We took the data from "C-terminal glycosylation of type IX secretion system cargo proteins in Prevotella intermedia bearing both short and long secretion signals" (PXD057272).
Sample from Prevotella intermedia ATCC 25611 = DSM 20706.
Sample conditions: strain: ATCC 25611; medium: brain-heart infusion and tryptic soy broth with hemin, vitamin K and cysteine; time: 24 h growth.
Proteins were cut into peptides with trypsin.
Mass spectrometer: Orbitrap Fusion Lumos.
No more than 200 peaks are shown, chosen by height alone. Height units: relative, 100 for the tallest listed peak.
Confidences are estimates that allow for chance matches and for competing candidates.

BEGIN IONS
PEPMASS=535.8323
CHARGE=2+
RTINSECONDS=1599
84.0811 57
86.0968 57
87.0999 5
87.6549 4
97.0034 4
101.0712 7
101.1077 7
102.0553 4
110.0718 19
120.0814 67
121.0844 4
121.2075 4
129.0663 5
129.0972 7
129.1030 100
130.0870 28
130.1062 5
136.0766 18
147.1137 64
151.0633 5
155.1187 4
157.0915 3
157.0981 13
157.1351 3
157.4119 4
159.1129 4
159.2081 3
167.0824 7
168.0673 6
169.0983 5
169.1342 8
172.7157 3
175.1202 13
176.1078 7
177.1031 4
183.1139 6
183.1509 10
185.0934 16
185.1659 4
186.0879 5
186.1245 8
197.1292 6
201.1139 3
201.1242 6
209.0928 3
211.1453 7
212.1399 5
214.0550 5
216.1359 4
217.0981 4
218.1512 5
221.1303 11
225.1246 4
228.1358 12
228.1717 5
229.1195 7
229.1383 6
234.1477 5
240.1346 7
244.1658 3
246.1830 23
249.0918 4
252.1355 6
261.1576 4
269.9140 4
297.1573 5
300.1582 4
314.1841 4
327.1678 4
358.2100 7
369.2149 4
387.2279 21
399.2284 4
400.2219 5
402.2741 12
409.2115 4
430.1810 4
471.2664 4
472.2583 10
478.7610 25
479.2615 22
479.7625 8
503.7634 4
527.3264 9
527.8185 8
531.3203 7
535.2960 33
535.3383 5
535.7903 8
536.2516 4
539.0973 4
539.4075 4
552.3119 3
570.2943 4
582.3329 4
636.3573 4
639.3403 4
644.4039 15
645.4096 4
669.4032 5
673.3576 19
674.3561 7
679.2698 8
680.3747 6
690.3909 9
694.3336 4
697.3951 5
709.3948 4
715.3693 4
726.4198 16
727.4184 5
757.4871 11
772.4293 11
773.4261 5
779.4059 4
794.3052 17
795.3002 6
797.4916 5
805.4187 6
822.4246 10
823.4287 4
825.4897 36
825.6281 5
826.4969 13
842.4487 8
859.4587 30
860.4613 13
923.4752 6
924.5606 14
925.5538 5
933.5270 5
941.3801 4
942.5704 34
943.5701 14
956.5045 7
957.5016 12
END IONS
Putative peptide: KGQILEGVVK
Chance of being right: 99%
PTMs: none; Elemental formula: C48H87N13O14; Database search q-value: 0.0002
Annotation: 84.0811 (imm. K-NH3) | 86.0968 (imm. L/I) | 87.0999 (imm. L/I+i) | 101.0712 (imm. Q) | 101.1077 (a1) | 102.0553 (imm. E) | 129.1030 (y1-H2O) | 130.0870 (y1-NH3) | 130.1062 (y1-H2O+i) | 147.1137 (y1) | 169.0983 (b2-NH3) | 186.1245 (b2) | 228.1717 (y2-H2O) | 246.1830 (y2) | 297.1573 (b3-NH3) | 300.1582 (LEG internal) | 314.1841 (b3) | 399.2284 (LEGV internal) | 402.2741 (y4) | 527.3264 (parent-NH3²⁺) | 531.3203 (y5) | 644.4039 (y6) | 645.4096 (y6+i) | 669.4032 (b6) | 709.3948 (b7-NH3) | 726.4198 (b7) | 727.4184 (b7+i) | 757.4871 (y7) | 797.4916 (a8) | 825.4897 (b8) | 826.4969 (b8+i) | 924.5606 (b9) | 942.5704 (y9) | 943.5701 (y9+i)